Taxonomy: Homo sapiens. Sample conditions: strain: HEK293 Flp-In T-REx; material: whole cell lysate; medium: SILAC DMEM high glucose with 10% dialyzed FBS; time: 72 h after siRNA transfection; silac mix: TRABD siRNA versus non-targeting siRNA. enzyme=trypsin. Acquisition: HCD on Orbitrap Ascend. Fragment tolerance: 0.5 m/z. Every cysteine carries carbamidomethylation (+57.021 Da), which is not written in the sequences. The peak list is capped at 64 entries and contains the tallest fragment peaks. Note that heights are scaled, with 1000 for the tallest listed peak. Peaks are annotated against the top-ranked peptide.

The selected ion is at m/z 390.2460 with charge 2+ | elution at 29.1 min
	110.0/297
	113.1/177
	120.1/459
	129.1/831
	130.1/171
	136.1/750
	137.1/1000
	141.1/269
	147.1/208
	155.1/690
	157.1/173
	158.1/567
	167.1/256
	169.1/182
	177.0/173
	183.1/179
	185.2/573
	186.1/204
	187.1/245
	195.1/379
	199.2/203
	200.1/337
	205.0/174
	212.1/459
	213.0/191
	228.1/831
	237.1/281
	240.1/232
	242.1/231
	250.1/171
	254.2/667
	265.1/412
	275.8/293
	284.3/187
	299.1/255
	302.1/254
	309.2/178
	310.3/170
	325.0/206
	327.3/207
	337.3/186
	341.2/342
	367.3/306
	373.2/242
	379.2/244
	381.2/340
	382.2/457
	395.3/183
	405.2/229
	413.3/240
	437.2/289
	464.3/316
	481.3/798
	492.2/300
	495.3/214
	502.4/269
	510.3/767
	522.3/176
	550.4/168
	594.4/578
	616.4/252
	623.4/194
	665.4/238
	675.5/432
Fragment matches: y1 (155.1); y2 (254.2); y3 (367.3); y4 (481.3); y5 (594.4); y6 (665.4); b2 (186.1); b3 (299.1); b4 (413.3); y1-H2O (137.1); y2-NH3 (237.1); b2-NH3 (169.1); b4-H2O (395.3); a2 (158.1); parent-H2O^2 (381.2)
Proposed peptide: NALNIVK[+8.0142]
Probability: 0.99
Molecular formula: C28[13C]6H62N8[15N]2O10
Theoretical neutral mass: 778.4792 Da
Precursor mass error: -2.3 ppm
Share of listed intensity explained: 30%
Bonds covered: 6 of 6
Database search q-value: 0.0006
Protein: C-Jun-amino-terminal kinase-interacting protein 4 (SPAG9, O60271)
Position in protein: 425-431
Species: Homo sapiens
Neutral mass: 778.477 Da